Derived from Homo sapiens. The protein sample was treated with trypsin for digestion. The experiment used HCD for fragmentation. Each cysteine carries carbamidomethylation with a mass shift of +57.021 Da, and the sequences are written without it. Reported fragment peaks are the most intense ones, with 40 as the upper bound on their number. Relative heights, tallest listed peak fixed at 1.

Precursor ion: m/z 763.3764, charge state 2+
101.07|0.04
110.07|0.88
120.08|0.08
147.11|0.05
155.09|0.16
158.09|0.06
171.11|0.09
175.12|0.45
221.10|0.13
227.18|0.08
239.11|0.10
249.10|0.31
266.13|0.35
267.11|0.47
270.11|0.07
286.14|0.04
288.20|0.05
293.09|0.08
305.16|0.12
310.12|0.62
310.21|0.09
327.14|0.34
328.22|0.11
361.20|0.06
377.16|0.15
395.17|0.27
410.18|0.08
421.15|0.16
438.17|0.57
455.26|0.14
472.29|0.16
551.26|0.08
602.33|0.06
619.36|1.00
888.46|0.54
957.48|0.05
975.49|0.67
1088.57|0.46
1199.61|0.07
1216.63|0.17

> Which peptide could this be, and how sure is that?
{"(+43.01)-EHQISPGDFPSLR": 0.99}

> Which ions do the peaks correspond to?
Imm-Q 101.07
Imm-H 110.07
Imm-F 120.08
y1-NH3 158.09
y1 175.12
int. HQ 266.13
int. PGD 270.11
y2 288.20
b2 310.12
a3 410.18
b3-NH3 421.15
b3 438.17
y4-NH3 455.26
y4 472.29
b4 551.26
y5-NH3 602.33
y5 619.36
y8 888.46
y9-H2O 957.48
y9 975.49
y10 1088.57
y11-NH3 1199.61
y11 1216.63